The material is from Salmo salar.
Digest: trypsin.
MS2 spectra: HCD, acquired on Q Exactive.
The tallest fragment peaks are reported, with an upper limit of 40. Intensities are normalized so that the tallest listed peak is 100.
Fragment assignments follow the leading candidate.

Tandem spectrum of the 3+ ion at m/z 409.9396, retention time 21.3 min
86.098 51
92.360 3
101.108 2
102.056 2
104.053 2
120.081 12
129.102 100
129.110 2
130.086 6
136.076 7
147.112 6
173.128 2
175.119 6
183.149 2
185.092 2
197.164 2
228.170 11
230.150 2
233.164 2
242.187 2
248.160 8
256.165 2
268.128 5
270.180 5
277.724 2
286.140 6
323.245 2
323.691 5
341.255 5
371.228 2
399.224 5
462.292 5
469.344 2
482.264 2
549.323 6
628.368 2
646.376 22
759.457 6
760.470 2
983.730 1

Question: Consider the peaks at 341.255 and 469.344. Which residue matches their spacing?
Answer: For a gap of 128.089, the match is lysine (K), with residue mass 128.095.

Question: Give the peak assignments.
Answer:
86.098: immonium L/I
101.108: immonium K
129.102: y1-H2O
130.086: y1-NH3
147.112: y1
185.092: int(PS)
228.170: int(KV)
230.150: y2-H2O
242.187: b2
248.160: y2
268.128: int(PST-H2O)
286.140: int(PST)
323.245: b3-H2O
323.691: y6²⁺
341.255: b3
371.228: y7-H2O²⁺
399.224: int(IPST)
462.292: y4
469.344: b4
549.323: y5
628.368: y6-H2O
646.376: y6
759.457: y7

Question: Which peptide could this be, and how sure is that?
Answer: LKVKIPSTITK 0.99

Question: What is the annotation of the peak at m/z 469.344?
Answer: mz=469.344; ion=b4; description=the first 4 residues (LKVK), charge 1+

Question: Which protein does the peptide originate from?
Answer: Large ribosomal subunit protein eL6 (RL6, C0H7M0), residues 82 to 92; number of other genes with the same peptide: 1.